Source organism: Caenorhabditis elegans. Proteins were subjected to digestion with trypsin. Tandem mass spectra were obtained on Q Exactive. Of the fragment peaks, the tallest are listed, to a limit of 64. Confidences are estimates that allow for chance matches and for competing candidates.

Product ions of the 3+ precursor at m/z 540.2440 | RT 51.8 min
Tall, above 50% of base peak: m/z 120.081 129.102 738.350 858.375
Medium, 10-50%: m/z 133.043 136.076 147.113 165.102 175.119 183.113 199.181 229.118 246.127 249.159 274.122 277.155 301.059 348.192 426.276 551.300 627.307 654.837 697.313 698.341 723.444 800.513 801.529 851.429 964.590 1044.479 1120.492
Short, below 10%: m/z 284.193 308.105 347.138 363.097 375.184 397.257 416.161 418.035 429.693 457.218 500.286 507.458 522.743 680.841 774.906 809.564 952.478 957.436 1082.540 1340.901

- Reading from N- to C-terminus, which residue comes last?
  Lysine [K].

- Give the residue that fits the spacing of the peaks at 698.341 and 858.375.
  The gap is 160.034, which matches cysteine (C) with carbamidomethylation, residue mass 160.031.

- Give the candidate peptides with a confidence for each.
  {"LDSC[Carbamidomethyl]VSVC[Carbamidomethyl]ADDHIK": "firm"}

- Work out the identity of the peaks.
  858.38 y7, 129.10 y1-H2O, 1044.48 y9, 133.04 imm. C(cam), 698.34 y6, 229.12 b2, 627.31 y5, 147.11 y1, 429.69 y7²⁺, 957.44 y8, 522.74 y9²⁺, 397.26 y3

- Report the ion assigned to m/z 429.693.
  m/z 429.693 = y7²⁺; the last 7 residues (CADDHIK), charge 2+.

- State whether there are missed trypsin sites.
  Zero missed sites.

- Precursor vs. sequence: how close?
  By calculation the m/z is 540.2448, which means an error of -1.6 ppm.